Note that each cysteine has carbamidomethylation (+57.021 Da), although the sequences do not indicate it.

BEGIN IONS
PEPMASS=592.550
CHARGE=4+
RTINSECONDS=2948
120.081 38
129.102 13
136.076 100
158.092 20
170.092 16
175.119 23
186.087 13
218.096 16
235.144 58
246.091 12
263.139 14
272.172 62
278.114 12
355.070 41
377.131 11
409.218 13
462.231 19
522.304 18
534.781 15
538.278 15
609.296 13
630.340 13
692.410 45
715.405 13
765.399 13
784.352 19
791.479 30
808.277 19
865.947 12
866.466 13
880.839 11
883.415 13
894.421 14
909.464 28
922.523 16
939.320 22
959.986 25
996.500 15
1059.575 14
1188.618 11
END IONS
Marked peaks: 175.119 (y(1) +R), 409.218 (y(3) +FS), 522.304 (y(4) +I), 692.410 (y(6) +GI), 791.479 (y(7) +V), 922.523 (y(8) +M), 1059.575 (y(9) +H), 1188.618 (y(10) +E), 715.405 (y(12)²⁺ +LK), 865.947 (y(15)²⁺ +DAD), 909.464 (y(16)²⁺ +S), 959.986 (y(17)²⁺ +T), 263.139 (b(2) +VY), 158.092 (y(1)-NH3), 235.144 (a(2)), 186.087 (NA internal), 278.114 (YN internal), 120.081 (Imm-F), 136.076 (Imm-Y)
Interpretation: VYNATSDADLKEHMVGIIFSR at M+1
Certainty: leaning
Next best: VYN(deam)ATSDADLKEHMVGIIFSR (doubtful)
Protein: E3 ubiquitin-protein ligase MYCBP2 (MYCBP2, O75592) | Location: 3939-3959 | Species: Homo sapiens | Observed mass: 2366.171 Da (M+1 peak)

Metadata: Sample organism: Homo sapiens. Cleaved with trypsin. Fragmentation = HCD.